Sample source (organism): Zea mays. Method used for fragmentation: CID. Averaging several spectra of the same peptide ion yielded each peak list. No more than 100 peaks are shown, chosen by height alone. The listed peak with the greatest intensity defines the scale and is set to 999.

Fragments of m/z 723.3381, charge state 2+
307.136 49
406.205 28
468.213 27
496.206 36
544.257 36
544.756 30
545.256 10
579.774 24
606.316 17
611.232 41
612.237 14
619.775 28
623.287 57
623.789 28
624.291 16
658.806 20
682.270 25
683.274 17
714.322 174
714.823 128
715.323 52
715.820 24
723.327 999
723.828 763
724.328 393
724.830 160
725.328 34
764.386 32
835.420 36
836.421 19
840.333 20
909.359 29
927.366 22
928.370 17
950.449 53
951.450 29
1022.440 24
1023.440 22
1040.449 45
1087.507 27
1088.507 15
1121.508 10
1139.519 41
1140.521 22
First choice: EASAHDAGTSIVC(+57.02)K (0.99)
Mods: carbamidomethylation on C13
Bonds covered: 11 of 13
Peak assignments: 307.136 -> y2+ | 406.205 -> y3+ | 468.213 -> a5+ | 496.206 -> b5+ | 544.257 -> y10++ | 544.756 -> y10++ M+1 | 545.256 -> y10++ M+2 | 579.774 -> y11++ | 606.316 -> y5+ | 611.232 -> b6+ | 612.237 -> b6+ M+1 | 623.287 -> y12++ | 623.789 -> y12++ M+1 | 624.291 -> y12++ M+2 | 658.806 -> y13++ | 682.270 -> b7+ | 683.274 -> b7+ M+1 | 714.322 -> p-H2O++ | 714.823 -> p-H2O++ M+1 | 715.323 -> p-H2O++ M+2 | 715.820 -> p-H2O++ M+3 | 723.327 -> p++ | 723.828 -> p++ M+1 | 724.328 -> p++ M+2 | 724.830 -> p++ M+3 | 764.386 -> y7+ | 835.420 -> y8+ | 836.421 -> y8+ M+1 | 840.333 -> b9+ | 909.359 -> b10-H2O+ | 927.366 -> b10+ | 928.370 -> b10+ M+1 | 950.449 -> y9+ | 951.450 -> y9+ M+1 | 1022.440 -> b11-H2O+ | 1023.440 -> b11-H2O+ M+1 | 1040.449 -> b11+ | 1087.507 -> y10+ | 1088.507 -> y10+ M+1 | 1121.508 -> b12-H2O+ | 1139.519 -> b12+ | 1140.521 -> b12+ M+1